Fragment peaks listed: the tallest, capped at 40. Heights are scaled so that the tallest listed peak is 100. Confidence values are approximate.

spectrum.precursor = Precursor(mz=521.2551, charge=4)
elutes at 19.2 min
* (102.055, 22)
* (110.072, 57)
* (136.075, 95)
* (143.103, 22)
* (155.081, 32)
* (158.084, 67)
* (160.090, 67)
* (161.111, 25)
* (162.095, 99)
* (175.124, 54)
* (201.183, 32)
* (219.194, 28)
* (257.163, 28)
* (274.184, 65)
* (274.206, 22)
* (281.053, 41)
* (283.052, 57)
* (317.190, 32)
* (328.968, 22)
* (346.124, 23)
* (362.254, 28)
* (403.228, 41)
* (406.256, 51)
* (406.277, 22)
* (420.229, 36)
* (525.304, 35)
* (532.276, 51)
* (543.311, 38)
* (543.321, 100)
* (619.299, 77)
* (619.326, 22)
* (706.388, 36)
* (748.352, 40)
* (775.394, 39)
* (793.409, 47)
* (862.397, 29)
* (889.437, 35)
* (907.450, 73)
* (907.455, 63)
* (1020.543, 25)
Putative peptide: [iTRAQ8plex]-THYSNIEANESEEVR (confidence 0.99)
Modifications: an iTRAQ 8-plex tag on the N-terminus
Chemical formula: C80[13C]7H136N25[15N]O33
Precursor mass error: -2.7 ppm
Explained intensity: 54%
Observed mass: 2080.991 Da
Fragment matches: imm. E = 102.055 | imm. H = 110.072 | imm. Y = 136.075 | y2-NH3 = 257.163 | y2 = 274.184 | internal ESE = 346.124 | y3 = 403.228 | b1 = 406.256 | b2-H2O = 525.304 | y4 = 532.276 | b2 = 543.321 | y5 = 619.299 | b3 = 706.388 | y6 = 748.352 | b4-H2O = 775.394 | b4 = 793.409 | y7 = 862.397 | b5-H2O = 889.437 | b5 = 907.455 | b6 = 1020.543

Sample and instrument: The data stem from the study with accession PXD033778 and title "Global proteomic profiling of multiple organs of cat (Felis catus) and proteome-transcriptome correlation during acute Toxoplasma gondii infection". The material is from Felis catus. Conditions of this sample: time: 7 days post-infection. The proteins had been digested by trypsin. MS/MS acquired on TripleTOF 5600.